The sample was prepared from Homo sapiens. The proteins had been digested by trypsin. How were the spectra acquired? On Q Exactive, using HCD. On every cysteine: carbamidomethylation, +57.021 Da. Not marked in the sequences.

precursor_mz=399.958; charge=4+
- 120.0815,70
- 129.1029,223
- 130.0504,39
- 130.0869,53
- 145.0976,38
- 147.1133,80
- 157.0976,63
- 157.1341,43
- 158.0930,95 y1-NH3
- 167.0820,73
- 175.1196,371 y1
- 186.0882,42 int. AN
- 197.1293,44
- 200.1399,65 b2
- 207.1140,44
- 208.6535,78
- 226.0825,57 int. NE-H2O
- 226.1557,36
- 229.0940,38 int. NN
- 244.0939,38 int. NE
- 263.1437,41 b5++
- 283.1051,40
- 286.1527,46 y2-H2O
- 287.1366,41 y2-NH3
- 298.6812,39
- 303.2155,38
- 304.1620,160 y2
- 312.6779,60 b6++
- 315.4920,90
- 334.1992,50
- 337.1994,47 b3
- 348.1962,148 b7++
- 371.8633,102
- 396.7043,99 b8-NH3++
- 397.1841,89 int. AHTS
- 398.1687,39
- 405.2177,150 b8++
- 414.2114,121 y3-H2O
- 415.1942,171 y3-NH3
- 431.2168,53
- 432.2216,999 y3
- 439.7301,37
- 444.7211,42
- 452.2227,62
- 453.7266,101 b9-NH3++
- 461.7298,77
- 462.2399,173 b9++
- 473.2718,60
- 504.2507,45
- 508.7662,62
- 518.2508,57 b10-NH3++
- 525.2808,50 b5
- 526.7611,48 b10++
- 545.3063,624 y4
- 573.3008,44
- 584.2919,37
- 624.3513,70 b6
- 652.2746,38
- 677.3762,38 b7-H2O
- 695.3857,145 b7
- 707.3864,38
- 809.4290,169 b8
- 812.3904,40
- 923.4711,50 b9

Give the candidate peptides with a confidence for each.
KAHTSVANNEIQER
Certainty: very high
Next best: -